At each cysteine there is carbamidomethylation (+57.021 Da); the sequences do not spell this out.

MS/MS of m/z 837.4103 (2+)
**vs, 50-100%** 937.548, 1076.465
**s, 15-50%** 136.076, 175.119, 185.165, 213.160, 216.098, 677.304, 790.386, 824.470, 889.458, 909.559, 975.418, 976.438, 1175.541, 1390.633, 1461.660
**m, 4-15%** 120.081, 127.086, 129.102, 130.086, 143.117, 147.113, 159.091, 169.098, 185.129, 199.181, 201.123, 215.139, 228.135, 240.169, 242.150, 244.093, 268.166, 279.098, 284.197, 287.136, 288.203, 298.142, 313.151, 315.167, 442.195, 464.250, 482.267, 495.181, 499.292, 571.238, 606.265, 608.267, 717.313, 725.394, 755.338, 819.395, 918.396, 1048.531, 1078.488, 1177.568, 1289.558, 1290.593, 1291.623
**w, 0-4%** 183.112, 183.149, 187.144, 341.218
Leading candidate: VLATNVTGYFLCCR
Probability: 0.99
Modified residues: only the fixed ones | Monoisotopic mass: 1672.8065 Da | Matched intensity: 51% | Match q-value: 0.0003 | Residues whose order the peaks leave open: V1-L2, T4-N5
Ion assignments:
175.119,y1
495.181,y3
608.267,y4
755.338,y5
918.396,y6
975.418,y7
1076.465,y8
1175.541,y9
1390.633,y11
1461.660,y12
213.160,b2
284.197,b3
499.292,b5
482.267,b5-NH3
185.165,a2
183.112,internal-VT-H2O
185.129,internal-LA
201.123,internal-VT
216.098,internal-TN
287.136,internal-ATN
315.167,internal-TNV
120.081,imm. F
136.076,imm. Y

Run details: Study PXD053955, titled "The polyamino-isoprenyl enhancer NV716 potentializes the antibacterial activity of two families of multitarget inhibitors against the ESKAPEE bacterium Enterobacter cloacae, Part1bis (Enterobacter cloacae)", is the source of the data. This sample is of Enterobacter cloacae origin. Sample details: strain: ATCC 23355; material: cell lysate; extract: streptavidin enrichment of click-labelled proteins. Proteins were proteolysed with trypsin. Instrument | Q Exactive Plus. Multiply charged fragments may be listed at their singly charged m/z, since the data were charge-deconvoluted.